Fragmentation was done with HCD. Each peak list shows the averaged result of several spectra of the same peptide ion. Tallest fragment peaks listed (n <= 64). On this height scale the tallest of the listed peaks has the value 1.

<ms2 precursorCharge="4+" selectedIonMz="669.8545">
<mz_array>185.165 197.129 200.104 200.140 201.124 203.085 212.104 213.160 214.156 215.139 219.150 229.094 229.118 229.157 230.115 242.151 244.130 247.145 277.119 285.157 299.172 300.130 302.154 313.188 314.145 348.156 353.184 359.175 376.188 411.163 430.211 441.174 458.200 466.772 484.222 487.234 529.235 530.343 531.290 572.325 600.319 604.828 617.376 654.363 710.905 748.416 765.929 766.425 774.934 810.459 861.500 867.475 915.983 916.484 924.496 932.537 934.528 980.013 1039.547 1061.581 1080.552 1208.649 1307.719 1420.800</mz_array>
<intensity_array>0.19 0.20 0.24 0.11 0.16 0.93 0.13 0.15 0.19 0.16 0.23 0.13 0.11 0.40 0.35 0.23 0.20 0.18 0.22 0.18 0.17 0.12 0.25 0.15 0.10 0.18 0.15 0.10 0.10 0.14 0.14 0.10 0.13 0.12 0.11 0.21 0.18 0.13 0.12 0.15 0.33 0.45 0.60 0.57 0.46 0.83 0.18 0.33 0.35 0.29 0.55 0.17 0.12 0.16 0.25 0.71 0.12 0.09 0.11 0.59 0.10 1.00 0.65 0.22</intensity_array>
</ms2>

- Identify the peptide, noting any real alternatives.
  AMVQGITQNNAQIVFEALMSNLRK, very strong

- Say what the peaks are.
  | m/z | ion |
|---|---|
| 185.165 | int. IV-CO |
| 197.129 | int. IT-H2O |
| 200.104 | int. AQ |
| 200.140 | y3-NH3^2 |
| 203.085 | b2 |
| 212.104 | int. TQ-H2O |
| 213.160 | int. IV |
| 214.156 | int. QI-CO |
| 215.139 | int. IT |
| 219.150 | int. VF-CO |
| 229.094 | int. NN |
| 230.115 | int. TQ |
| 242.151 | int. QI |
| 247.145 | int. VF |
| 277.119 | int. FE |
| 285.157 | int. VQG |
| 299.172 | int. QGI |
| 300.130 | int. NNA |
| 302.154 | b3 |
| 313.188 | int. AQI |
| 314.145 | int. NAQ |
| 348.156 | int. FEA |
| 359.175 | int. MVQ |
| 376.188 | int. VFE |
| 430.211 | b4 |
| 458.200 | int. TQNN |
| 466.772 | y8^2 |
| 487.234 | b5 |
| 530.343 | y4 |
| 531.290 | y9^2 |
| 572.325 | a6 |
| 600.319 | b6 |
| 604.828 | y10^2 |
| 617.376 | y5 |
| 654.363 | y11^2 |
| 710.905 | y12^2 |
| 748.416 | y6 |
| 765.929 | y13-H2O^2 |
| 766.425 | y13-NH3^2 |
| 774.934 | y13^2 |
| 810.459 | y14^2 |
| 861.500 | y7 |
| 867.475 | y15^2 |
| 915.983 | y16-NH3^2 |
| 916.484 | y16-NH3^2 iso1 |
| 924.496 | y16^2 |
| 932.537 | y8 |
| 980.013 | y17-NH3^2 |
| 1061.581 | y9 |
| 1208.649 | y10 |
| 1307.719 | y11 |
| 1420.800 | y12 |

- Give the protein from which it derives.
  Periplasmic chaperone PpiD (ppiD, P0ADY1), residues 587 to 610.

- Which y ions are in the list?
  y4, y5, y6, y7, y8, y9, y10, y11, y12, y13, y14, y15 and y16.